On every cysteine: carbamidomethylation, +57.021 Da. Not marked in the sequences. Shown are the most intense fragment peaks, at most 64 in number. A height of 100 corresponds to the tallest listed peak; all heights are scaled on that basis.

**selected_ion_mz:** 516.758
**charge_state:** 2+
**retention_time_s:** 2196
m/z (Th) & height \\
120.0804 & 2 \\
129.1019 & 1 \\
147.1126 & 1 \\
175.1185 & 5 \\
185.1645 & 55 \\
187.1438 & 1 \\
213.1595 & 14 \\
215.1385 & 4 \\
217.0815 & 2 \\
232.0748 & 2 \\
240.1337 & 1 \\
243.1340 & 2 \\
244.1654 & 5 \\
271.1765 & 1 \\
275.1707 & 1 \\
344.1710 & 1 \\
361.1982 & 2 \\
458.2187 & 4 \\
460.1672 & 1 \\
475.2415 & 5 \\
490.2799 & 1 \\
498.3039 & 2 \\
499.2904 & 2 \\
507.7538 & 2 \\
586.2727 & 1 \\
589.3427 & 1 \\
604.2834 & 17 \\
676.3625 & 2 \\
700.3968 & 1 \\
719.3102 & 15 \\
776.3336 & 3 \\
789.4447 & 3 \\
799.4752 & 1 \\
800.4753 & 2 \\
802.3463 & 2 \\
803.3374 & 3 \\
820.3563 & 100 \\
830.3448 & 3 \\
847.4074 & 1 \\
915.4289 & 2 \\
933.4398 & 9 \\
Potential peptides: {"VITDENWR": 0.99}
Calculated mass: 1031.5036 Da; Explained intensity: 86%; Protein: Thioredoxin-related transmembrane protein 1 (TMX1, Q9H3N1); Taxon: Homo sapiens; Order not shown by the fragments: none
Ions assigned:
175.1185  y1
185.1645  a2
187.1438  IT-CO internal
213.1595  b2
215.1385  IT internal
217.0815  TD internal
344.1710  y2-NH3
361.1982  y2
458.2187  y3-NH3
460.1672  TDEN internal
475.2415  y3
507.7538  precursor-H2O(2+)
586.2727  y4-H2O
604.2834  y4
719.3102  y5
802.3463  y6-H2O
803.3374  y6-NH3
820.3563  y6
915.4289  y7-H2O
933.4398  y7

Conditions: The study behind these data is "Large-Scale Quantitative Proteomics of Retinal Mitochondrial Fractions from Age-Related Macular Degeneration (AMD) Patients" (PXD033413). Taxonomy: Homo sapiens. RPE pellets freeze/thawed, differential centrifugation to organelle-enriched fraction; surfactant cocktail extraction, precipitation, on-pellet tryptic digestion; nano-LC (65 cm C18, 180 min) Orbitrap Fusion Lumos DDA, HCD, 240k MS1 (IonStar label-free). Conditions of this sample: material: retinal pigment epithelium, organelle-enriched fraction; clinical group: no AMD (Minnesota Grading System stage 1). The peptides come from proteins digested with trypsin. These spectra were measured on Orbitrap Fusion Lumos.